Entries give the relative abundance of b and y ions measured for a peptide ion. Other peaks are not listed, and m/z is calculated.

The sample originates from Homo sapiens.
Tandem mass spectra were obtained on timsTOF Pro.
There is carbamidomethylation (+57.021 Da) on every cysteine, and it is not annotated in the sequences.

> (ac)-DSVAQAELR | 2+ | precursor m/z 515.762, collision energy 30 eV
344.145 <417> [b3]
415.182 <303> [b4]
417.246 <999> [y3]
488.283 <255> [y4]
616.341 <668> [y5]
687.378 <713> [y6]
786.447 <138> [y7]
873.479 <34> [y8]

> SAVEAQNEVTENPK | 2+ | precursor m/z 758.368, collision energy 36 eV
387.187 <999> [b4]
458.225 <456> [b5]
487.251 <190> [y4]
588.299 <861> [y5]
687.367 <586> [y6]
700.326 <224> [b7]
816.410 <758> [y7]
829.369 <629> [b8]
928.437 <603> [b9]
930.453 <758> [y8]
1058.511 <646> [y9]
1129.548 <655> [y10]
1258.591 <396> [y11]
1357.659 <465> [y12]

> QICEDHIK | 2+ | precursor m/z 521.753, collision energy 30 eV
397.256 <781> [y3]
512.283 <190> [y4]
641.325 <703> [y5]
783.309 <450> [b6]
801.356 <999> [y6]
914.440 <478> [y7]